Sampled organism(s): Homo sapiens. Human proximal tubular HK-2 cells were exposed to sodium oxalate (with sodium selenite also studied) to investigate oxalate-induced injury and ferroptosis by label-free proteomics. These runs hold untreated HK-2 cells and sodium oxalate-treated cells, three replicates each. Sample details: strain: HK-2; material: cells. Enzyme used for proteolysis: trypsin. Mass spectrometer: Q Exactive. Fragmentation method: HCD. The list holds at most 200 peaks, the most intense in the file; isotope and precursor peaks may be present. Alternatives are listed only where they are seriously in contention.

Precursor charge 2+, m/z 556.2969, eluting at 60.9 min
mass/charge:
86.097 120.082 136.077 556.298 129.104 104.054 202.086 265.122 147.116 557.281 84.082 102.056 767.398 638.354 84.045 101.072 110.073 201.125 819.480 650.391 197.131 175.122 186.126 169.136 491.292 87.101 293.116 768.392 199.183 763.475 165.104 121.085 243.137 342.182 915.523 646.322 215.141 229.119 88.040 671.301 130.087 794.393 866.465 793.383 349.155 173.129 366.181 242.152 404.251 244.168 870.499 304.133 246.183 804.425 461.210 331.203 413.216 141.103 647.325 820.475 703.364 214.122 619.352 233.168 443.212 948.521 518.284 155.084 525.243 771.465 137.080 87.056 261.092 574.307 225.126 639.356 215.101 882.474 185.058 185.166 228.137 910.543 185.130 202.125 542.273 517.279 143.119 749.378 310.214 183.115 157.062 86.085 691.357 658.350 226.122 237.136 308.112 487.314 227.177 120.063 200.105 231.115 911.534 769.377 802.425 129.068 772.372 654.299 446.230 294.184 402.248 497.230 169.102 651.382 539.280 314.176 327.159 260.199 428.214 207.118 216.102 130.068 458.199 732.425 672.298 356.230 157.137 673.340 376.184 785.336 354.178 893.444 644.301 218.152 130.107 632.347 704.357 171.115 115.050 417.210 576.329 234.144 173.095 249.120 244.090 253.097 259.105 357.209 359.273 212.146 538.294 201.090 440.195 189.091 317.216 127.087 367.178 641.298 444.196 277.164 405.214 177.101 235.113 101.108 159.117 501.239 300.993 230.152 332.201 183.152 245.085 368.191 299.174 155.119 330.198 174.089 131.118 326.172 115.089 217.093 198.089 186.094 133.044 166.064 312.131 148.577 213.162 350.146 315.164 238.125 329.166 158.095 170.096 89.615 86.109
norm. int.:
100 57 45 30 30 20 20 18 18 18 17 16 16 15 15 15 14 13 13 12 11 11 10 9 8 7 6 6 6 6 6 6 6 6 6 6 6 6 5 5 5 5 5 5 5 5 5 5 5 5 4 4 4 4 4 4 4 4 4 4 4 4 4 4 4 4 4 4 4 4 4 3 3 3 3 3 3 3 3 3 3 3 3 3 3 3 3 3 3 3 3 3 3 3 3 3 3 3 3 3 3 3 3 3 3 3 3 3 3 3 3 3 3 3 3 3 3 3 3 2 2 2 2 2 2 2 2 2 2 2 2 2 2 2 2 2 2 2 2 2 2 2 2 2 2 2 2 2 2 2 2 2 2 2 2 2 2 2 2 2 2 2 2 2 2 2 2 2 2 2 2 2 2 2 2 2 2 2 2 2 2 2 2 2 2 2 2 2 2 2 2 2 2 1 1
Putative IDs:
* YESLMEIVK 45%
Fragment annotation: 84.045 = immonium E-H2O | 84.082 = immonium K-NH3 | 86.097 = immonium L/I | 87.101 = immonium L/I M+1 | 101.108 = immonium K | 102.056 = immonium E | 104.054 = immonium M | 129.104 = y1-H2O | 130.087 = y1-NH3 | 130.107 = y1-H2O M+1 | 136.077 = immonium Y | 137.080 = immonium Y M+1 | 147.116 = y1 | 246.183 = y2 | 265.122 = a2 | 293.116 = b2 | 359.273 = y3 | 461.210 = internal ESLM | 556.298 = parent(2+) | 619.352 = y5 | 819.480 = y7 | 948.521 = y8